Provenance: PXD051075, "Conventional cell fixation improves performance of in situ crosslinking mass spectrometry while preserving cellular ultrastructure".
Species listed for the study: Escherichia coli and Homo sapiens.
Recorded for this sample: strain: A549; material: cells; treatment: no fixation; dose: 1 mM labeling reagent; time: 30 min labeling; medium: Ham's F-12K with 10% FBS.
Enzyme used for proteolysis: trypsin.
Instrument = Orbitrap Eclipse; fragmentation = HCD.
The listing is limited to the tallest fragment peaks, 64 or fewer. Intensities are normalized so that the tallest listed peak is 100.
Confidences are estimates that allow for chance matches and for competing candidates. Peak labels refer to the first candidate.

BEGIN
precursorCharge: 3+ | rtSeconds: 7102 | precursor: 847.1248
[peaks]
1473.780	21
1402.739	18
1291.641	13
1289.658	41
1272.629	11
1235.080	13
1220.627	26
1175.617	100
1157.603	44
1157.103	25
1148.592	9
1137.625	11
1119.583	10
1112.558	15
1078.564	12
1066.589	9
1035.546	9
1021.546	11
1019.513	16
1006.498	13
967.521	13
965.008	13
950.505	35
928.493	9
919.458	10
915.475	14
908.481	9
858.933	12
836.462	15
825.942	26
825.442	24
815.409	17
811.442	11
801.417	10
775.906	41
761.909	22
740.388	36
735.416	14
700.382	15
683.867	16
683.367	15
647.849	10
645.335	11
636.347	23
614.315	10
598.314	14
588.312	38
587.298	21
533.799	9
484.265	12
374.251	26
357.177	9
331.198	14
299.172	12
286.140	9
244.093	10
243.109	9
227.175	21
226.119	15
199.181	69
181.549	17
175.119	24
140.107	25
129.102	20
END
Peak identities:
y1: 175.119
y3: 374.251
y5: 636.347
y6: 735.416
y7: 836.462
y8: 950.505
y9: 1078.564
y10: 1175.617
y10 2+: 588.312
y11: 1289.658
y11 2+: 645.335
y12: 1402.739
y13: 1473.780
y21 2+: 1157.103
b2: 227.175
b9: 967.521
b9 2+: 484.265
b10: 1066.589
b10 2+: 533.799
b11: 1137.625
y10-H2O: 1157.603
y11-NH3: 1272.629
y20-H2O 2+: 1119.583
y21-NH3 2+: 1148.592
a2: 199.181
int(PQ): 226.119
int(NQ): 243.109
int(GDA): 244.093
int(IGD): 286.140
int(K[+56.0262]N): 299.172
int(IGDA): 357.177
Call: LIGDAAK[+56.0262]NQVALNPQNTVFDAKR
ID confidence: 70%
Close rivals: none in contention